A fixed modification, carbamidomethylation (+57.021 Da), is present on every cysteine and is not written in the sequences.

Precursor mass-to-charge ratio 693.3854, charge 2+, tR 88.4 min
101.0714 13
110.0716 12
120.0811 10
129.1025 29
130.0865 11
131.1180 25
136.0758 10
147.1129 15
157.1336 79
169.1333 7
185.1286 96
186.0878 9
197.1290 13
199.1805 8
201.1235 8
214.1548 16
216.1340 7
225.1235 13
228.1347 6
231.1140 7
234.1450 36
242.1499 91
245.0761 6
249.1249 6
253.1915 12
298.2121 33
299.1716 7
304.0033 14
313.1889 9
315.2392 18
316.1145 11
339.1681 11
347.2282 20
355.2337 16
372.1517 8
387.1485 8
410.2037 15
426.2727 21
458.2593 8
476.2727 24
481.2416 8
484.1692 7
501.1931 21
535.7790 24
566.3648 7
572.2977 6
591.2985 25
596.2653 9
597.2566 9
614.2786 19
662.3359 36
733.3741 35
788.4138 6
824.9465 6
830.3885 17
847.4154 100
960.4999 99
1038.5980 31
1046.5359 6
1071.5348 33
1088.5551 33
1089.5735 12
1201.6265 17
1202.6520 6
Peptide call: ALLQINAADEISK - secure
PTMs: none
Theoretical neutral mass: 1384.7562 Da
Bond coverage: 11 of 12
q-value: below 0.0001
Precursor neutral mass: 1384.756 Da
Assignments: 847.4154 (y8); 960.4999 (y9); 185.1286 (b2); 242.1499 (int(LQ)); 157.1336 (a2); 234.1450 (y2); 662.3359 (y6); 733.3741 (y7); 298.2121 (b3); 1071.5348 (y10-NH3); 1088.5551 (y10); 129.1025 (y1-H2O); 591.2985 (y5); 476.2727 (y4); 535.7790 (y10-H2O++); 426.2727 (b4); 347.2282 (y3); 830.3885 (y8-NH3); 214.1548 (int(LQ-CO)); 355.2337 (int(LLQ)); 147.1129 (y1); 101.0714 (imm Q); 316.1145 (int(ADE)); 130.0865 (y1-NH3); 186.0878 (int(NA)); 458.2593 (y4-H2O); 201.1235 (int(IS)); 387.1485 (int(AADE)); 372.1517 (int(NAAD)); 216.1340 (y2-H2O); 299.1716 (int(INA)); 245.0761 (int(DE)); 228.1347 (int(IN))

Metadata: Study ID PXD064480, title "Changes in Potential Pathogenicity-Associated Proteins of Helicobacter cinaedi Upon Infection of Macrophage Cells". The sample is from Helicobacter cinaedi CCUG 18818 = ATCC BAA-847. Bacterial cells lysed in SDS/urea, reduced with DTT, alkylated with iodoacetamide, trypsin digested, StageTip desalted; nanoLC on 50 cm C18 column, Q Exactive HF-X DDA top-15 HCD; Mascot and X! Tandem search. Sample conditions: strain: ATCC BAA-847. Protein cleavage by trypsin.